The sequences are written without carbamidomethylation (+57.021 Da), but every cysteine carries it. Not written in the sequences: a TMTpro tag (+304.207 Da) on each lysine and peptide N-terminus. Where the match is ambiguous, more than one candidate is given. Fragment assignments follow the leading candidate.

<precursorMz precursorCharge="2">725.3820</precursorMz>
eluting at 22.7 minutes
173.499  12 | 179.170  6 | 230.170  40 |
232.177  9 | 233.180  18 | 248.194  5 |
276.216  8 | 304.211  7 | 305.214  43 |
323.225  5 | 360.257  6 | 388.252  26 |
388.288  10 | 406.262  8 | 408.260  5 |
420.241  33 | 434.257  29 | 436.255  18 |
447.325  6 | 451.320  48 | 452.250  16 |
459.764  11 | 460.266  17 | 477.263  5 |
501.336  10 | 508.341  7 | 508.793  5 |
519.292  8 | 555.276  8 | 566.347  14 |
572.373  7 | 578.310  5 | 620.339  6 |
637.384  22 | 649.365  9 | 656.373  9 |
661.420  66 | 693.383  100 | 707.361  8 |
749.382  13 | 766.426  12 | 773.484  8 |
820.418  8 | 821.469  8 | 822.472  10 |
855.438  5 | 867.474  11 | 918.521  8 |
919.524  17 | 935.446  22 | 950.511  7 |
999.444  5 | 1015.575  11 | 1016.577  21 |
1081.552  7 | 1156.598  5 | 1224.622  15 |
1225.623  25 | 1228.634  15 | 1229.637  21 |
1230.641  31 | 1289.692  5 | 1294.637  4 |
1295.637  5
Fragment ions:
693.383	p-CH4SO++
451.320	y1+
305.214	tag ion
637.384	y3+
935.446	b6-CH4SO+
452.250	b1+
749.382	b4-CH4SO+
867.474	y5+
519.292	b2-CH4SO+
508.341	y2+
999.444	b6+
Proposed sequence: M(+15.99)METEGK (prob. 45%) / MM(+15.99)ETEGK (prob. 45%)
These differ only in where the modification sits.
Protein's organism: Rattus norvegicus

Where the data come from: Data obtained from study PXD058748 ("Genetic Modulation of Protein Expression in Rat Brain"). Sample species: Rattus norvegicus. The digest was prepared with trypsin. Acquisition details: instrument Orbitrap Fusion, fragmentation HCD.